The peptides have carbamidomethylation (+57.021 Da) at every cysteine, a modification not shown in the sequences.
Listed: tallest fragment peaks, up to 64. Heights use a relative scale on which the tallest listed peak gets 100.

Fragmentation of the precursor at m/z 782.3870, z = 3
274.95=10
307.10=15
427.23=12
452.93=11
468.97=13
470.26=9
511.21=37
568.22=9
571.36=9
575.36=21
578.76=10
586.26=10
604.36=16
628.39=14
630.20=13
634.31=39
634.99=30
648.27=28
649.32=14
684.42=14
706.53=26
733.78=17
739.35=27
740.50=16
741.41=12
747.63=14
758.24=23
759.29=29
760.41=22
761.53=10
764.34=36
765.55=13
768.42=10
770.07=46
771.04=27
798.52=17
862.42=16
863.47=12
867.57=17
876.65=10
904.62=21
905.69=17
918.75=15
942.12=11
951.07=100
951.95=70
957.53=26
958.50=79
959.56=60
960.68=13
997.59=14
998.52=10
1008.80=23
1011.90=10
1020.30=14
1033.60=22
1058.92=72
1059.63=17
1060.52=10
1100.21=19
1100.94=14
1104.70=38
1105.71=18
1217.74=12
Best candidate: EVTDPAKCNLLAEKQHGFCK - 0.99
Modified residues: only the fixed ones
Mass error: +3.7 ppm
Intensity explained: 29%
From protein: Alpha-2-HS-glycoprotein (Ahsg, P29699)
Organism: Mus musculus
Residues the ladder does not order: E1-V2, P5-L10, K14-H16, G17-F18, C19-K20
Annotated peaks: y2+ (307.10) | b4-H2O+ (427.23) | y7++ (452.93) | y4+ (511.21) | y7+ (904.62) | y16++ (951.07) | b9-H2O+ (997.59) | b9-H2O+ iso1 (998.52) | y17++ (1008.80) | b18++ (1020.30) | y8+ (1033.60) | y18++ (1058.92) | y9+ (1104.70) | y9+ iso1 (1105.71) | y10+ (1217.74)

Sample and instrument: The sample analysed here came from Mus musculus. Sample conditions: strain: C57BL/6J; material: soleus muscle; treatment: spaceflight. The proteins had been digested by trypsin. Instrument of acquisition: LTQ Orbitrap Elite. Fragments were measured at unit resolution, so match them within 0.5 m/z.